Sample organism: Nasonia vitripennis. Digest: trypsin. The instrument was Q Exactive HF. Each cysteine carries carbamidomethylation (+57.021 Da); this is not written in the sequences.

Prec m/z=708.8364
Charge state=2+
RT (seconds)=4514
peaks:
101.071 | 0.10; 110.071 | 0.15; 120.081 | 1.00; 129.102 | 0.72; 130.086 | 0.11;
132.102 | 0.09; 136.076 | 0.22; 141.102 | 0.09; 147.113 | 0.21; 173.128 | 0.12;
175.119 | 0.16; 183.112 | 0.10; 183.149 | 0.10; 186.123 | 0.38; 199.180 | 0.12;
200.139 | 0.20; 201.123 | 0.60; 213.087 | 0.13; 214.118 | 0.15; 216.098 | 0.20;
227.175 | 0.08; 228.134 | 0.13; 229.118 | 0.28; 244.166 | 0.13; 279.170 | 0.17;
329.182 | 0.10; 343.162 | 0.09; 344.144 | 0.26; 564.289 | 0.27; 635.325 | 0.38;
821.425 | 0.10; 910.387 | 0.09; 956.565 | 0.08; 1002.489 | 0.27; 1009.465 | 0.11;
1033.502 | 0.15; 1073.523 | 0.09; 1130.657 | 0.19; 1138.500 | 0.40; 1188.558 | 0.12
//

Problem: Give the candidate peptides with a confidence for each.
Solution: DLDAPREPDEFL - 0.99

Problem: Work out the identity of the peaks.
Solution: {"imm(F)": 120.081, "a2": 201.123, "b10": 1138.500, "b2": 229.118, "y8": 1002.489, "b3": 344.144, "y2": 279.170, "PD internal": 213.087, "y10": 1188.558, "b9": 1009.465, "y9": 1073.523, "y1": 132.102}
Probably co-isolated: SQLEVFASGGDPDSVAGQFGR (3+, m/z 708.67): y1 175.119, b2 216.098, b3 329.182, y5 564.289, y6 635.325, y8 821.425, y10 1033.502